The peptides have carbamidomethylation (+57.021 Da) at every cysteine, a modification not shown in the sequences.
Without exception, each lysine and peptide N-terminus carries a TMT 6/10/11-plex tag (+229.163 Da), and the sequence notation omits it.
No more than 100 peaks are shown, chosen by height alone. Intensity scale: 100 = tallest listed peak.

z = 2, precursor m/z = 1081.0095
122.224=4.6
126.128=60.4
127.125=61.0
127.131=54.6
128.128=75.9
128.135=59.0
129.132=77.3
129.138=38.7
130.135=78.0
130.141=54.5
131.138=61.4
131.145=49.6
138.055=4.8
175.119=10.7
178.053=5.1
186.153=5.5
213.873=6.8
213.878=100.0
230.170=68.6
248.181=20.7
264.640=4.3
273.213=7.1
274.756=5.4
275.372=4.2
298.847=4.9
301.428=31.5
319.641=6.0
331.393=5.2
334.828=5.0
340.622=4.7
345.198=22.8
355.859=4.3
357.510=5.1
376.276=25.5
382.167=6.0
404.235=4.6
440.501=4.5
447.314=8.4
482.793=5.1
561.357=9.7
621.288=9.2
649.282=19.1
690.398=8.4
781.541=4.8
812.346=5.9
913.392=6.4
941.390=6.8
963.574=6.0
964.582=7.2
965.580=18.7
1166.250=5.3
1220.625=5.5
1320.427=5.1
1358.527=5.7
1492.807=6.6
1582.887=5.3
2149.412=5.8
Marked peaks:
- y(1), 376.276
- y(2), 447.314
- y(3), 561.357
- y(4), 690.398
- y(9), 1220.625
- b(1), 345.198
- b(4), 649.282
- b(5), 812.346
- b(6), 941.390
- b(10), 1358.527
- a(2), 404.235
- a(4), 621.288
- a(6), 913.392
- cleaved tag, 230.170
- reporter, 126.128
- reporter, 127.125
- reporter, 127.131
- reporter, 128.128
- reporter, 128.135
- reporter, 129.132
- reporter, 129.138
- reporter, 130.135
- reporter, 130.141
- reporter, 131.138
- reporter, 131.145
Proposed peptide: DSGCYESSENLENAK (99%)
Modified residues: only the fixed ones
Elemental formula: C83[13C]8H143N21[15N]2O35S
Bond coverage: 9 of 14
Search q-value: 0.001
Taxon: Mus musculus
Measured neutral mass: 2160.004 Da
Order not fixed by the main ion series: S2-C4, S7-N10

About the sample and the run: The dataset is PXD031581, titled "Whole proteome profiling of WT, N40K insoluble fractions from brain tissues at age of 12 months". The sample was obtained from Mus musculus. Digestion was done with trypsin. Spectra were recorded on Q Exactive HF using HCD fragmentation.